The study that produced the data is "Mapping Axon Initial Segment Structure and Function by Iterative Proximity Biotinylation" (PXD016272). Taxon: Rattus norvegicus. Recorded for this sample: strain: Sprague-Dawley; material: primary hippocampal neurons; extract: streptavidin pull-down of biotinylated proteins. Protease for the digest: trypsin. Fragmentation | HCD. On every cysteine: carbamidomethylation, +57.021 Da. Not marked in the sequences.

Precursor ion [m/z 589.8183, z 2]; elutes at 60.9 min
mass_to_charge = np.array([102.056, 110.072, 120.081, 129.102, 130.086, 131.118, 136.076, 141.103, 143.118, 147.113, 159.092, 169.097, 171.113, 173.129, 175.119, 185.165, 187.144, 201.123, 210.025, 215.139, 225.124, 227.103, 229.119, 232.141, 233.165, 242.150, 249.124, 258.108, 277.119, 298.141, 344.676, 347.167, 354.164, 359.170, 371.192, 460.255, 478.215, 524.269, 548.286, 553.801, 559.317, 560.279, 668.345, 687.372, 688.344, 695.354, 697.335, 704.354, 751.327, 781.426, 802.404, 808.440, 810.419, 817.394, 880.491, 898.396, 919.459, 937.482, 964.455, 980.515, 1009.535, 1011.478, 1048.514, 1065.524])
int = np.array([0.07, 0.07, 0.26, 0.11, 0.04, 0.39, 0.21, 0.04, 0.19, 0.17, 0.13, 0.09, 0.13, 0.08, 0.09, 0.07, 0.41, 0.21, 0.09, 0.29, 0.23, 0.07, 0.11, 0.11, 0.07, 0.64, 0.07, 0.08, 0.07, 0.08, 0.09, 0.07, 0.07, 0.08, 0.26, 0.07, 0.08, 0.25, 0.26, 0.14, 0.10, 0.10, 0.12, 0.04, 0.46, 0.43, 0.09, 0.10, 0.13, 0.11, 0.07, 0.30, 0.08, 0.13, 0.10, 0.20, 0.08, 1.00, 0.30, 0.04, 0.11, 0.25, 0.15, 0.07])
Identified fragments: imm(E) = 102.056, imm(F) = 120.081, y_1-H2O+ = 129.102, y_1-NH3+ = 130.086, y_1+ = 147.113, b_2-NH3+ = 225.124, b_2+ = 242.150, b_3-NH3+ = 354.164, b_3+ = 371.192, internal LFGC = 478.215, y_9-H2O++ = 524.269, y_5+ = 548.286, y_6+ = 695.354, y_7+ = 808.440, y_8+ = 937.482, y_9-NH3+ = 1048.514
Ranking:
#1 LQELFGCAIK: 0.99
PTMs: only the fixed ones | Molecular formula: C53H87N13O15S | Theoretical neutral mass: 1177.6165 Da | Cleavages seen: 5 of 9 | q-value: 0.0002 | Observed mass: 1177.622 Da